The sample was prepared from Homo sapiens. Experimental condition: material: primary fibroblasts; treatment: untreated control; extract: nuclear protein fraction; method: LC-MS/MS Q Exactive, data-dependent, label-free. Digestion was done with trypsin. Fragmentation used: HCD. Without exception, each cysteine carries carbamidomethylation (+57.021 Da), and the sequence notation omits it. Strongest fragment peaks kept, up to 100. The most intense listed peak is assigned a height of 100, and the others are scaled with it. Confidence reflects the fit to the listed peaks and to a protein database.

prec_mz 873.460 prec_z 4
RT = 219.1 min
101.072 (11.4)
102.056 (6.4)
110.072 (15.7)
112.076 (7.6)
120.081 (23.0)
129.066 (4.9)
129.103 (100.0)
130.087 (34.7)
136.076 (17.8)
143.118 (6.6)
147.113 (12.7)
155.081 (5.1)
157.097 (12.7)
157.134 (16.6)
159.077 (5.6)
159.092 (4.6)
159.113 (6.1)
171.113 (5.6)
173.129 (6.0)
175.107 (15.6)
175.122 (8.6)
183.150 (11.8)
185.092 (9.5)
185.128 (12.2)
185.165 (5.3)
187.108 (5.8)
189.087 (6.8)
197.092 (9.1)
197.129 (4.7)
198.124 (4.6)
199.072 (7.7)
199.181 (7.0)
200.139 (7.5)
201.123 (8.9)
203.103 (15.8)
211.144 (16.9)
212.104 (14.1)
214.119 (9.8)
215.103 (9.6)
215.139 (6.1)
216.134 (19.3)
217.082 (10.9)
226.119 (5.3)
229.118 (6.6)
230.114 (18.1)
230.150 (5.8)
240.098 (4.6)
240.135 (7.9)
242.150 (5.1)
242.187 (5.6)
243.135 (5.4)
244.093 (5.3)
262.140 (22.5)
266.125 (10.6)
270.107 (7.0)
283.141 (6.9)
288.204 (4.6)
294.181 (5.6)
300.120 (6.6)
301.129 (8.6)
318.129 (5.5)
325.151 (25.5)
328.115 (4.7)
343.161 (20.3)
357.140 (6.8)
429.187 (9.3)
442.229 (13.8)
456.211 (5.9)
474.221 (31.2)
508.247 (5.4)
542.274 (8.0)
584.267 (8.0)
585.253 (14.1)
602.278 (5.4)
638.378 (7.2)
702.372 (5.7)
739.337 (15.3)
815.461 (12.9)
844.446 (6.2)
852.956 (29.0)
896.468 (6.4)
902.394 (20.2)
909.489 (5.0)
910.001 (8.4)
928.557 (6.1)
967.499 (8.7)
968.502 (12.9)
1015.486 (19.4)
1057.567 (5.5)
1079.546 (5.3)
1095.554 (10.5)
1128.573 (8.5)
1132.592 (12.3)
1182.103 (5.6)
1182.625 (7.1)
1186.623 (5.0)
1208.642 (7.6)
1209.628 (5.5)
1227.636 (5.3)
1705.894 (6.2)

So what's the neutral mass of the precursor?
In daltons, 3489.811, from (m/z − 1.00728) × 4.

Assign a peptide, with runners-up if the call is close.
1. SKTKEQILEEFSKVTEGLTDVILYHQPDDK 90%

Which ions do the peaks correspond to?
129.10 y(1)-H2O; 130.09 y(1)-NH3; 474.22 y(4); 120.08 Imm-F; 262.14 y(2); 902.39 y(7); 1015.49 y(8); 216.13 b(2); 136.08 Imm-Y; 110.07 Imm-H; 739.34 y(6); 585.25 y(5)-NH3; 815.46 b(7); 147.11 y(1); 1132.59 b(20)++; 101.07 Imm-Q; 429.19 int. YHQ; 1128.57 y(9); 584.27 y(5)-H2O; 542.27 int. LYHQ; 189.09 y(3)++; 102.06 Imm-E; 928.56 b(8); 456.21 y(4)-H2O; 702.37 b(6); 1182.10 b(21)++; 1209.63 y(10)-H2O; 508.25 y(8)++; 602.28 y(5); 1079.55 y(19)++; 1227.64 y(10); 1186.62 b(10); 328.12 int. PDD; 159.09 b(3)++; 198.12 b(2)-H2O

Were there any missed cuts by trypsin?
The chain stayed uncut after K2, K4 and K13, which makes 3.

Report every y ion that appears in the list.
y1, y2, y3, y4, y5, y6, y7, y8, y9, y10 and y19.

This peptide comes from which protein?
Heterogeneous nuclear ribonucleoprotein Q (SYNCRIP, O60506), residues 253 to 282.

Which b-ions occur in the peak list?
b2, b3, b6, b7, b8, b10, b20 and b21.